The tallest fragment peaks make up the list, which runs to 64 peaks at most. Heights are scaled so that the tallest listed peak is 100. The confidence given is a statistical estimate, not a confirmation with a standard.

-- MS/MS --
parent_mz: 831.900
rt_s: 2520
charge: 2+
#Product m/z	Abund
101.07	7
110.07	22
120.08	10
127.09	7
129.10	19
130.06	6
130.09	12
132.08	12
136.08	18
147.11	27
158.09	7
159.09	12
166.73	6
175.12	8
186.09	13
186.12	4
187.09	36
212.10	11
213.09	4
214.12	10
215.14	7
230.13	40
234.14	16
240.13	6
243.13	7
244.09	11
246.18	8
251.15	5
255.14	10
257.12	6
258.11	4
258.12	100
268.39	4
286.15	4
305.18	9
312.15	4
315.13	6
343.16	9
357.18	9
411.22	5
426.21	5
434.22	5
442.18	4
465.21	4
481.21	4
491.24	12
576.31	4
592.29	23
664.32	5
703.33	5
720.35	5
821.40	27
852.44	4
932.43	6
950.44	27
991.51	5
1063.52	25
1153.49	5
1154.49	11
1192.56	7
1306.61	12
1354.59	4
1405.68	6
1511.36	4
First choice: AWVNQ[+0.9840]LETQTGEASK (85%); or AWVN[+0.9840]QLETQTGEASK (10%)
Modified residues: deamidation on Q5; Chemical formula: C71H111N19O27; Share of listed intensity explained: 63%; Source protein: Ras GTPase-activating-like protein IQGAP2 (IQGAP2, Q13576); Protein positions: 1010-1024; Protein's organism: Homo sapiens; Order not shown by the fragments: A1-W2
Fragment ions (first sequence):
101.07	Imm-Q
129.10	y1-H2O
130.09	y1-NH3
147.11	y1
159.09	Imm-W
186.12	int(VN-CO)
214.12	int(VN)
215.14	int(Q[+0.9840]L-CO)
230.13	a2
234.14	y2
243.13	int(Q[+0.9840]L)
244.09	int(NQ[+0.9840])
258.11	int(GEA)
258.12	b2
286.15	int(WV)
305.18	y3
343.16	int(VNQ[+0.9840])
357.18	int(NQ[+0.9840]L)
434.22	y4
491.24	y5
592.29	y6
703.33	y7-NH3
720.35	y7
821.40	y8
932.43	y9-H2O
950.44	y9
1063.52	y10
1192.56	y11
1306.61	y12
1405.68	y13

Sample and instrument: The sample was sourced from Homo sapiens. Sample conditions: clinical group: histologically normal; time: adult; material: liver; extract: basic reversed-phase peptide fractionation; method: basic reversed-phase fractionation, LTQ Orbitrap Velos; fraction: 14. The protein sample was treated with trypsin for digestion. The technique used to fragment the peptides was HCD.